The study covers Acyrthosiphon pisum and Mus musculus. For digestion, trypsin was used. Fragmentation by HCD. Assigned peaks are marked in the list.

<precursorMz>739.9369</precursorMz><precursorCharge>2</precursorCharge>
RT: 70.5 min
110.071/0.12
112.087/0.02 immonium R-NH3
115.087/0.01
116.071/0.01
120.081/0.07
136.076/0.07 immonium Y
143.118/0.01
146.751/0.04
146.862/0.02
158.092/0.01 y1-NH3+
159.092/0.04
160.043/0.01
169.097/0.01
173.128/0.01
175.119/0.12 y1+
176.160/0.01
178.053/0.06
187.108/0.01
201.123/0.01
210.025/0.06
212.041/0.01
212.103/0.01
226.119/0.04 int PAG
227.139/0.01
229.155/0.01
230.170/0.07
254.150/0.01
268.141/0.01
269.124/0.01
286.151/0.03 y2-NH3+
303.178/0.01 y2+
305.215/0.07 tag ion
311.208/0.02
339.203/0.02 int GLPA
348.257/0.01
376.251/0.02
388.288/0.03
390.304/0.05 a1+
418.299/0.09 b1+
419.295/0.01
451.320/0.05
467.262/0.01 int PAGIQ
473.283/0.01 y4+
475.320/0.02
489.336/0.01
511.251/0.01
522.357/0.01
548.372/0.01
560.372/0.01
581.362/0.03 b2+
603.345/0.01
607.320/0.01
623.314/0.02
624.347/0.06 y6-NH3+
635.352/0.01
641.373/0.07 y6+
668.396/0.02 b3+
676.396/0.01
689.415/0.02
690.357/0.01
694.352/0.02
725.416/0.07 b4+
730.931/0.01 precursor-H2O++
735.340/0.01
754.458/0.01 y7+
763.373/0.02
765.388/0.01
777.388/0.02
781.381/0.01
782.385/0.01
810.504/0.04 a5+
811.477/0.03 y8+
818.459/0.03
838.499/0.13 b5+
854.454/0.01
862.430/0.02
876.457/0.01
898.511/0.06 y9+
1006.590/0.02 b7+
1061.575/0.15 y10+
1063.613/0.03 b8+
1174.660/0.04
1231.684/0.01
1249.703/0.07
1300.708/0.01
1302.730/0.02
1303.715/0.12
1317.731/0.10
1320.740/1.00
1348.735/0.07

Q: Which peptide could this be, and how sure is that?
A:
* [TMTpro]-LYSGLPAGIQR, near certain